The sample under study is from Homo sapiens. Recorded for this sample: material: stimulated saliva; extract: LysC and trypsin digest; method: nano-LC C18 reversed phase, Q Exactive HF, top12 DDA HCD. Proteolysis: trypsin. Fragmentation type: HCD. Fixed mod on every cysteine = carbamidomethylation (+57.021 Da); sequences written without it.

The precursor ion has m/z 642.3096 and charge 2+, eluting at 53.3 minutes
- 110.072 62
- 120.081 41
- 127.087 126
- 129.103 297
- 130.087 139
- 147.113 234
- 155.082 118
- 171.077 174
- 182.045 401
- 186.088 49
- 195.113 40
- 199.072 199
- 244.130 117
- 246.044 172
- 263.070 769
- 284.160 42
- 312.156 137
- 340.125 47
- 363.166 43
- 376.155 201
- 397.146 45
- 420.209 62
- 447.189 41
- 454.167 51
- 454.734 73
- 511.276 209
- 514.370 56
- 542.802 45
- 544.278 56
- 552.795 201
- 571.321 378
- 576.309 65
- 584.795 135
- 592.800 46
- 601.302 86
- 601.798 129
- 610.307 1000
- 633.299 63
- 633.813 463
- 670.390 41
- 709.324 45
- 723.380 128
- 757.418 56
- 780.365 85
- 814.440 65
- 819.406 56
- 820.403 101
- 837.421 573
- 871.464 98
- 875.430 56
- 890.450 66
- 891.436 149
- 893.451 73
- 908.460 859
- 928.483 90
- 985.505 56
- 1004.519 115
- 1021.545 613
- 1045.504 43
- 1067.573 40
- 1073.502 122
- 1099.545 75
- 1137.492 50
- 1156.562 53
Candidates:
#1 DM(ox)LANFRGSEK: very strong
Molecular formula: C53H86N16O19S
Explained intensity: 65%
Observed mass: 1282.605 Da
Explained peaks: 120.08 = imm(F), 129.10 = y1-H2O, 130.09 = y1-NH3, 147.11 = y1, 186.09 = AN internal, 199.07 = b2-CH4SO, 263.07 = b2, 312.16 = b3-CH4SO, 376.16 = b3, 420.21 = y4, 447.19 = b4, 454.73 = y8++, 511.28 = y9++, 552.80 = y10-CH4SO++, 576.31 = y5, 584.80 = y10++, 610.31 = precursor-CH4SO++, 633.30 = precursor-H2O++, 723.38 = y6, 819.41 = y7-H2O, 820.40 = y7-NH3, 837.42 = y7, 890.45 = y8-H2O, 891.44 = y8-NH3, 908.46 = y8, 1004.52 = y9-NH3, 1021.55 = y9, 1073.50 = b10-CH4SO, 1137.49 = b10